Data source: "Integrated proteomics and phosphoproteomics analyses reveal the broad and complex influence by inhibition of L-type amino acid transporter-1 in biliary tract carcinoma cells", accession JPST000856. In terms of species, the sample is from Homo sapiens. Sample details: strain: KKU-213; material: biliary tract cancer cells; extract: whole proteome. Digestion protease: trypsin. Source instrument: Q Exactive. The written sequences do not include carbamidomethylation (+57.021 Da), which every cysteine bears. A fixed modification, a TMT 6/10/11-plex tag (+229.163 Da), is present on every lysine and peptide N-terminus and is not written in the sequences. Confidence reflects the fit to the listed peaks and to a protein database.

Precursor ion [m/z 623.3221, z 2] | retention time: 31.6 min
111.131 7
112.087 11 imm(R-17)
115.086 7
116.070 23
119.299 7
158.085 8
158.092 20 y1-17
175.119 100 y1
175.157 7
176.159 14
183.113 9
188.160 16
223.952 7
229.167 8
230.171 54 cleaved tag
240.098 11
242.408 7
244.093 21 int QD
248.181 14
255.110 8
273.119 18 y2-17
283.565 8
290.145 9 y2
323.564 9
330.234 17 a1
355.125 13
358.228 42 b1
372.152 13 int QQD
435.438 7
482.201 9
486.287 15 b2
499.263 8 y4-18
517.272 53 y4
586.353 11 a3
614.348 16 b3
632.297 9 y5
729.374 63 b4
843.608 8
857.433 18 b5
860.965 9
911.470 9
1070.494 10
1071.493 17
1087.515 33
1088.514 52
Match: QQQDQVDR (99%)
Molecular formula: C47[13C]4H85N16[15N]O19
Matched intensity: 60%
Bond coverage: 7 of 7
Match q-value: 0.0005
Protein match: Non-POU domain-containing octamer-binding protein (NONO, Q15233)
Taxon: Homo sapiens
Order taken from the database: none